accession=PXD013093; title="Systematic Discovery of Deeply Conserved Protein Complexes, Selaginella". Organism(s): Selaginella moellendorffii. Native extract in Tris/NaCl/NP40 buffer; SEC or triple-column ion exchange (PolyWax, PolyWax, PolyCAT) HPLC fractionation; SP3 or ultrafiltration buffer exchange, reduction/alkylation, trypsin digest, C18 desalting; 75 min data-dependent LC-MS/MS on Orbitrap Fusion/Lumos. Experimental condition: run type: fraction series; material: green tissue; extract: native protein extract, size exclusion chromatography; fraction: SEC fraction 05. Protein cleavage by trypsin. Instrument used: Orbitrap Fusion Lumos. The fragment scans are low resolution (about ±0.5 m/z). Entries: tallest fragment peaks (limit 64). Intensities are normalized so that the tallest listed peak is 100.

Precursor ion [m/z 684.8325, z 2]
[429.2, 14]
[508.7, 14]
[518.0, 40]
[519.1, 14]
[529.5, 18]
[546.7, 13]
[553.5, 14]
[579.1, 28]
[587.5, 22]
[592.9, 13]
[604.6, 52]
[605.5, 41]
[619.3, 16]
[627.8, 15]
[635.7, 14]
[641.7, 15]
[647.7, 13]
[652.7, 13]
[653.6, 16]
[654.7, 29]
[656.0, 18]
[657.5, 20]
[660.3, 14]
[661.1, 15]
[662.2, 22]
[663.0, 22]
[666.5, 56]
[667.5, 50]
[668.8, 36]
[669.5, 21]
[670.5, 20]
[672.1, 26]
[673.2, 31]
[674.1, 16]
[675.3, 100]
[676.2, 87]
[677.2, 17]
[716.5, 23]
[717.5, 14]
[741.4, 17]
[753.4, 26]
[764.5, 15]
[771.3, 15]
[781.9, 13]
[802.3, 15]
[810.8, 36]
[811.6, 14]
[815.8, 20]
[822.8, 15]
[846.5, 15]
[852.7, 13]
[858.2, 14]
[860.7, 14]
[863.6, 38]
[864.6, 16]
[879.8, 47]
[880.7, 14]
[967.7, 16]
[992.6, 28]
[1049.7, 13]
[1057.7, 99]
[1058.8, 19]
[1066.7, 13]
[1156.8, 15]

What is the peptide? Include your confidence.
GTFAEFENAVQR [0.99]

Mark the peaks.
| m/z | ion |
|---|---|
| 587.5 | y5 |
| 716.5 | y6 |
| 717.5 | y6 isotope |
| 764.5 | b7-H2O |
| 863.6 | y7 |
| 864.6 | y7 isotope |
| 967.7 | b9 |
| 992.6 | y8 |
| 1066.7 | b10 |